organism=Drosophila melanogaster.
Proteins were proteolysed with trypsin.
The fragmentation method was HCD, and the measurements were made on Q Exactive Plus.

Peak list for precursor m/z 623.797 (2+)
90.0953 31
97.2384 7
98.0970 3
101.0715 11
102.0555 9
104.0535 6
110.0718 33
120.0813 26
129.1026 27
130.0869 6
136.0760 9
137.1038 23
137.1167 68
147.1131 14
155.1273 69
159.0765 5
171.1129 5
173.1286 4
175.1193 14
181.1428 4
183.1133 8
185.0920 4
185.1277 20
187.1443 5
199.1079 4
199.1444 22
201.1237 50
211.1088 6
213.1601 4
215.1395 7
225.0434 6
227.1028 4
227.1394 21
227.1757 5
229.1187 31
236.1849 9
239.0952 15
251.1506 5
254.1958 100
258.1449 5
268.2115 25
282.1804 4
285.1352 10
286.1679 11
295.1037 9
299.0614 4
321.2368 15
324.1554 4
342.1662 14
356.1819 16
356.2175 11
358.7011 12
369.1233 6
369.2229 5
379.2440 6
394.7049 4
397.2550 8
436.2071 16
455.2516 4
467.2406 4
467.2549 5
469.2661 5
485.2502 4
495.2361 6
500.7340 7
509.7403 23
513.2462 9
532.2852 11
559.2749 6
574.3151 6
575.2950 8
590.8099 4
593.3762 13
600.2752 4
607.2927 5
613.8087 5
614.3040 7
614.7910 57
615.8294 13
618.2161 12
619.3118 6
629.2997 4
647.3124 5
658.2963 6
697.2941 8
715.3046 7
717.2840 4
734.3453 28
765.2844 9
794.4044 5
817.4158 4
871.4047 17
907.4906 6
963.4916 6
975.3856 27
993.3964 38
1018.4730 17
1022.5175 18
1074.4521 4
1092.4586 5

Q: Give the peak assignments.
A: 155.1273 -> y1, 254.1958 -> y2, 369.2229 -> y3, 532.2852 -> y4, 647.3124 -> y5, 734.3453 -> y6, 871.4047 -> y7, 436.2071 -> y7++, 1018.4730 -> y8, 509.7403 -> y8++, 559.2749 -> y9++, 229.1187 -> b2, 513.2462 -> b4, 600.2752 -> b5, 715.3046 -> b6, 993.3964 -> b8, 1092.4586 -> b9, 137.1167 -> y1-H2O, 236.1849 -> y2-H2O, 629.2997 -> y5-H2O, 500.7340 -> y8-H2O++, 211.1088 -> b2-H2O, 495.2361 -> b4-H2O, 697.2941 -> b6-H2O, 975.3856 -> b8-H2O, 1074.4521 -> b9-H2O, 102.0555 -> a1, 201.1237 -> a2, 485.2502 -> a4, 614.7910 -> p-H2O++, 285.1352 -> FH internal, 110.0718 -> Imm-H, 120.0813 -> Imm-F, 136.0760 -> Imm-Y

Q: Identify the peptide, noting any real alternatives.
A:
  EVFHSDYDVK[+8.0142]	near certain

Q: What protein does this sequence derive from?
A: Ran GTPase-activating protein (RanGAP, Q9VIW3), residues 554 to 563.

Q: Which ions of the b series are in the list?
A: b2, b4, b5, b6, b8 and b9.

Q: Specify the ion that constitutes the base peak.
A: Peak m/z 254.1958 -> y2: the last 2 residues (VK), charge 1+.

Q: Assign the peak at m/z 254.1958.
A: The peak at m/z 254.1958 is the ion y2, which here means the last 2 residues (VK), charge 1+.